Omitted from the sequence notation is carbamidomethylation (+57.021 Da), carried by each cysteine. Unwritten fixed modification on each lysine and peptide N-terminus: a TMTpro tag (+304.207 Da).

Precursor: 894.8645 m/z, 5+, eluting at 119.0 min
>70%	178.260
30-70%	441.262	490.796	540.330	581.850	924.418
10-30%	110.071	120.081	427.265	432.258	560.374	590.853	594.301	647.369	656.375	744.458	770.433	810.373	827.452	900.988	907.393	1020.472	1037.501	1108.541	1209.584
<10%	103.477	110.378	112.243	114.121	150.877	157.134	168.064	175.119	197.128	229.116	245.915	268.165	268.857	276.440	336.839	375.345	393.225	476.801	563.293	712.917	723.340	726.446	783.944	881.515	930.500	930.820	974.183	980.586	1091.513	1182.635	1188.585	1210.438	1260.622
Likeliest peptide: AALPSHVVTMLDNFPTNLHPMSQLSAAITALNSESNFAR [0.99]
Formula: C190[13C]7H314N52[15N]2O60S2
Calculated mass: 4469.2796 Da
Mass error: +1.5 ppm
Bonds covered: 20 of 38
Order not fixed by the main ion series: A1-L3, P4-S5, P15-I28, S35-N36, F37-A38
Peaks accounted for:
m/z 175.12: y1
m/z 393.23: y3
m/z 594.30: y5
m/z 723.34: y6
m/z 810.37: y7
m/z 924.42: y8
m/z 1037.50: y9
m/z 1108.54: y10
m/z 1209.58: y11
m/z 560.37: b3
m/z 744.46: b5
m/z 881.52: b6
m/z 441.26: b6++
m/z 980.59: b7
m/z 490.80: b7++
m/z 540.33: b8++
m/z 590.85: b9++
m/z 656.38: b10++
m/z 712.92: b11++
m/z 770.43: b12++
m/z 827.45: b13++
m/z 900.99: b14++
m/z 907.39: y8-NH3
m/z 1020.47: y9-NH3
m/z 1091.51: y10-NH3
m/z 726.45: b5-H2O
m/z 432.26: b6-H2O++
m/z 581.85: b9-H2O++
m/z 647.37: b10-H2O++
m/z 229.12: internal LD
m/z 563.29: internal PTNLH
m/z 110.07: imm H
m/z 120.08: imm F

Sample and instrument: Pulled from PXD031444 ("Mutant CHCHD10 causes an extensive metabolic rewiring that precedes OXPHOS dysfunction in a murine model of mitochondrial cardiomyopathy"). Sample: Mus musculus. Experimental condition: material: heart. For digestion, trypsin was used. Acquired on Orbitrap Fusion Lumos with HCD.